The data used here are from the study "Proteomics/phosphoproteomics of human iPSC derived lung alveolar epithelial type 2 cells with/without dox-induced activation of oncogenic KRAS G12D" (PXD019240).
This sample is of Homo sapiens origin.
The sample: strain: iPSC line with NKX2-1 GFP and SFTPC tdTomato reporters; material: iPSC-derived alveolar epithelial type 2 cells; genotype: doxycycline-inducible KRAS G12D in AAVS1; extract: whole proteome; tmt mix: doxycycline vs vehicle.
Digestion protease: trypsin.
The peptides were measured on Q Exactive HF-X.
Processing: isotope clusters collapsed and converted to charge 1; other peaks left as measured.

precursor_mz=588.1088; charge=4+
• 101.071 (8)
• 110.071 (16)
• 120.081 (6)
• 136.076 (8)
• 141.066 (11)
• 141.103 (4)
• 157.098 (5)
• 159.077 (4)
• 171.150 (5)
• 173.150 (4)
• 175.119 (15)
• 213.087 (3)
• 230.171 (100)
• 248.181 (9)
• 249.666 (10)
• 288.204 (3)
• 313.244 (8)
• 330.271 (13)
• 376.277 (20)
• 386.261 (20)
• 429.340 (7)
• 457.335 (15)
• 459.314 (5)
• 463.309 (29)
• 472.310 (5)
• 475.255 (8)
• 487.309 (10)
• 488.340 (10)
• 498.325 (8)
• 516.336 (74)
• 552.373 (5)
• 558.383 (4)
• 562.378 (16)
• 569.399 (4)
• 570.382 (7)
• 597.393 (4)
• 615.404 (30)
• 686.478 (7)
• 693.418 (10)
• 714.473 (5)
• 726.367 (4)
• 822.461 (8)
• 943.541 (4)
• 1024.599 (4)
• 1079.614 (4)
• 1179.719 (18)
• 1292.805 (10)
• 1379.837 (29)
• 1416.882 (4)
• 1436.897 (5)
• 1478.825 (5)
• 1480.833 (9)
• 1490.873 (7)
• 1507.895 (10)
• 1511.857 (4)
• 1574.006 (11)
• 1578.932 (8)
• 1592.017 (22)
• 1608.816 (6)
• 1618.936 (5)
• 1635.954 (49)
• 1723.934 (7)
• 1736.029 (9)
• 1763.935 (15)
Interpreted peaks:
101.071,Imm-Q
141.066,b2-H2O
157.098,int VG
159.077,b2
230.171,tag ion
249.666,b3-H2O++
376.277,y1
429.340,int K[TMT6plex]V-CO
457.335,int K[TMT6plex]V
459.314,int TK[TMT6plex]
463.309,y2
487.309,int K[TMT6plex]E
488.340,a3
498.325,b3-H2O
516.336,b3
558.383,int TK[TMT6plex]V
562.378,y3
597.393,b4-H2O
615.404,b4
686.478,a5
693.418,y4
714.473,b5
822.461,y5
1179.719,y6
1292.805,y7
1379.837,y8
1490.873,y9-NH3
1507.895,y9
1578.932,y10
1618.936,y11-NH3
1635.954,y11
Call: GTK[TMT6plex]VVGAQSLK[TMT6plex]EMVSK[TMT6plex]
Estimated probability: 99%
Also possible: none
Chemical formula: C95[13C]12H188N23[15N]3O29S; Share of listed intensity explained: 68%; Bonds covered: 14 of 15; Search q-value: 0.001; Source protein: 6-phosphogluconate dehydrogenase, decarboxylating (PGD, P52209); Residues: 49-64; Species: Homo sapiens; Neutral mass: 2348.406 Da